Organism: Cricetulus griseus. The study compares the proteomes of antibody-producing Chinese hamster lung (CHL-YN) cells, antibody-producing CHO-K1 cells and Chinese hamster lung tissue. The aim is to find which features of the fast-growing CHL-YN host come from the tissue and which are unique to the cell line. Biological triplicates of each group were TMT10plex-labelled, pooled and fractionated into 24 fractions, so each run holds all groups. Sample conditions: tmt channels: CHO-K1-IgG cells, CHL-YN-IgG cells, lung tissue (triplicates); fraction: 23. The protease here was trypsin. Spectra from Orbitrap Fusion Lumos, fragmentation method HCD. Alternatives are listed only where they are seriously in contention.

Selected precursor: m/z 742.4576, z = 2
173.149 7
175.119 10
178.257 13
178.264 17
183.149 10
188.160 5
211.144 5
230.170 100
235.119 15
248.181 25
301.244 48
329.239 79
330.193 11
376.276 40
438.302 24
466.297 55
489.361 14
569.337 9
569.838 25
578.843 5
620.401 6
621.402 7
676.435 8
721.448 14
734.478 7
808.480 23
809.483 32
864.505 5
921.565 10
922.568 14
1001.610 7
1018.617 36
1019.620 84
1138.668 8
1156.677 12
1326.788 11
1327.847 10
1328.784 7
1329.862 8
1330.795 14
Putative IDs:
1) (tmt)-VHPISTMIK(tmt): 99%
Mods: a TMT 6/10/11-plex tag on the N-terminus and a TMT 6/10/11-plex tag on K9
Theoretical neutral mass: 1482.8998 Da
Backbone bonds with an ion: 8 of 8
Explained peaks:
- y1, 376.276
- y2, 489.361
- y3, 620.401
- y4, 721.448
- y5, 808.480
- y6, 921.565
- y7, 1018.617
- b1, 329.239
- b2, 466.297
- b4, 676.435
- y8-H2O^2, 569.337
- a1, 301.244
- a2, 438.302
- internal-PI-CO, 183.149
- internal-PI, 211.144
- internal-HP, 235.119
- intact tag, 230.170